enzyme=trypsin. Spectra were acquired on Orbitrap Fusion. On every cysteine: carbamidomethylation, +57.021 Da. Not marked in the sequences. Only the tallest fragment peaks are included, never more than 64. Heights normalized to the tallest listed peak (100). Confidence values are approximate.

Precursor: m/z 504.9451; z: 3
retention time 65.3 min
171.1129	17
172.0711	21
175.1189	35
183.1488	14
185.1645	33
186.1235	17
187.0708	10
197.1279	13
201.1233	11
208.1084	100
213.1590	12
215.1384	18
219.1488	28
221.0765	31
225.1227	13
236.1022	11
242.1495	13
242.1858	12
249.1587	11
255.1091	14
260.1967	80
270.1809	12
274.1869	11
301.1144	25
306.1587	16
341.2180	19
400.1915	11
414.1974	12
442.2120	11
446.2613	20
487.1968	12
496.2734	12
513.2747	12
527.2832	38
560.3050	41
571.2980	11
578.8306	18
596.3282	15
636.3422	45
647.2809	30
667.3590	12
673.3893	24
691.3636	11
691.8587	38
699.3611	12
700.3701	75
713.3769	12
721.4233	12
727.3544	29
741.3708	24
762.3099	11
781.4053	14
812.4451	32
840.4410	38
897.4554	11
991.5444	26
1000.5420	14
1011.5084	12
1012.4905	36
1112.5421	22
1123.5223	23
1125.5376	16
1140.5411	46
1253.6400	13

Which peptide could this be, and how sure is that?
IQDRPMVINGEIK, 99%

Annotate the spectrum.
225.1227 b_2-NH3 | 242.1495 b_2 | 242.1858 y_2-H2O | 260.1967 y_2 | 301.1144 int(NGE) | 400.1915 int(QDR) | 414.1974 int(INGE) | 446.2613 y_4 | 513.2747 b_4 | 560.3050 y_5 | 578.8306 y_10++ | 636.3422 y_11++ | 673.3893 y_6 | 691.3636 y_12-H2O++ | 691.8587 y_12-NH3++ | 700.3701 y_12++ | 713.3769 a_6 | 741.3708 b_6 | 812.4451 a_7 | 840.4410 b_7 | 1000.5420 y_9 | 1253.6400 b_11

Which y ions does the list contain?
y2, y4, y5, y6, y9, y10, y11 and y12.